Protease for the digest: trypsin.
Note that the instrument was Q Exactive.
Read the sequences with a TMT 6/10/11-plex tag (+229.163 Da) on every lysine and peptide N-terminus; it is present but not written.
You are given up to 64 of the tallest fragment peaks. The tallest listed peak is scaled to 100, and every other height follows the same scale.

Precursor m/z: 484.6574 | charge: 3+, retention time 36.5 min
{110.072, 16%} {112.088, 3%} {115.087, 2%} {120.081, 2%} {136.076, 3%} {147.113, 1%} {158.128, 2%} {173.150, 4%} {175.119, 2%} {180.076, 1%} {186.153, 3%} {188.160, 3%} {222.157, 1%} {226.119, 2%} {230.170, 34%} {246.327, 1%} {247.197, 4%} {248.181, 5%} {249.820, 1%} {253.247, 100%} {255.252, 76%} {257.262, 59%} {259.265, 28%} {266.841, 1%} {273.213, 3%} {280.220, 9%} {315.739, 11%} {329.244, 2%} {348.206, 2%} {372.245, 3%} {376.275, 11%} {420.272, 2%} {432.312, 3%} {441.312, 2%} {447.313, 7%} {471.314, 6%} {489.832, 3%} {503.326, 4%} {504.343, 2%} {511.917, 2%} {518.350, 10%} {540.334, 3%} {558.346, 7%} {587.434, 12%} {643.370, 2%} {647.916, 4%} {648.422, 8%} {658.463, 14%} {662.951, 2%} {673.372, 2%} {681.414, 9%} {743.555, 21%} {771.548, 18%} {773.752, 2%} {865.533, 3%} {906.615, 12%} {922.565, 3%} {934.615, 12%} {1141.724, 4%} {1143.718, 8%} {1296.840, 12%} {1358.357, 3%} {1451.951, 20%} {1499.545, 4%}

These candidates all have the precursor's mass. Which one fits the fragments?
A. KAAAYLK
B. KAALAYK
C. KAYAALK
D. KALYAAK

D; KALYAAK. b and y ions with a match: 4 for A, 4 for B, 4 for C and 10 for D.

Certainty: 0.99
Peak assignments:
376.275,y1
447.313,y2
518.350,y3
681.414,y4
865.533,y6
587.434,b1
658.463,b2
771.548,b3
934.615,b4
503.326,b5^2
743.555,a3
906.615,a4
1451.951,parent
136.076,imm(Y)
230.170,intact tag